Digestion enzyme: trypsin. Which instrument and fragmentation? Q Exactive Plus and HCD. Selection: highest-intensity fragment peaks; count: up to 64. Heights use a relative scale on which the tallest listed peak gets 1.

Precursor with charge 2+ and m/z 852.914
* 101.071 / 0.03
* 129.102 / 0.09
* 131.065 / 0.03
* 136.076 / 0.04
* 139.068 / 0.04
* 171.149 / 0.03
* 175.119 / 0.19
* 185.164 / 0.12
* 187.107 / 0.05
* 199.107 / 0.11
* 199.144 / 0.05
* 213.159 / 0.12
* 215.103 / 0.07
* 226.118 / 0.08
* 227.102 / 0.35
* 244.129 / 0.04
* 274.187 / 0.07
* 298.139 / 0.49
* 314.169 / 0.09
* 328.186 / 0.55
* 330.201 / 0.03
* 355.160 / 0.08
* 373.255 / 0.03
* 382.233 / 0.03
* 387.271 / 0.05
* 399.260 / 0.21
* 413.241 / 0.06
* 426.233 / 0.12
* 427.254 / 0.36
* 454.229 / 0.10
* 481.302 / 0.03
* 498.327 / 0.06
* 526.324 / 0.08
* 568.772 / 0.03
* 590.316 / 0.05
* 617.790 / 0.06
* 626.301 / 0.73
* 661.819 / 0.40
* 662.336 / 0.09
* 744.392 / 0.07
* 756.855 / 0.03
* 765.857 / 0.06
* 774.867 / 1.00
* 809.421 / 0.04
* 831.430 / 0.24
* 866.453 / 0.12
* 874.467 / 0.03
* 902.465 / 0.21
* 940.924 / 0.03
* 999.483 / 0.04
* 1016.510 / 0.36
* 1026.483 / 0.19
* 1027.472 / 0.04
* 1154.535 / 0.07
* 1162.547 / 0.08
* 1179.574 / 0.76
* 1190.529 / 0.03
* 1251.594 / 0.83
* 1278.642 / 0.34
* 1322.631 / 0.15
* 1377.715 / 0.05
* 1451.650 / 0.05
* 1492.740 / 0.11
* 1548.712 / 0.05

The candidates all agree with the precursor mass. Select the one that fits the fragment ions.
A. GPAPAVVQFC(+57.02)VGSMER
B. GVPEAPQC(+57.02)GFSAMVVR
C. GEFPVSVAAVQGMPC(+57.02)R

The answer is B, GVPEAPQC(+57.02)GFSAMVVR. Tally of matched b and y ions: 2 for A, 12 for B and 1 for C.

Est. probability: 0.99
Annotation:
imm Q	101.071
a2	129.102
int. VV-CO	171.149
y1	175.119
int. PE-CO	199.107
int. VV	199.144
int. PQ	226.118
int. PE	227.102
y2	274.187
int. PEA	298.139
y3	373.255
a5	426.233
b5	454.229
y10-H2O^2+	568.772
y11-NH3^2+	617.790
y11^2+	626.301
y12^2+	661.819
y14-H2O^2+	765.857
y14^2+	774.867
y8	866.453
y9	1026.483
y10	1154.535
y11	1251.594
y12	1322.631
Likely interfering peptide: VLDVVYNASNNELVR (2+, m/z 852.95): b2 213.159, b3 328.186, y3 387.271, b4 427.254, b5 526.324, y7 831.430, b8 874.467, y8 902.465, y9 1016.510, y10 1179.574, y11 1278.642, y12 1377.715, y13 1492.740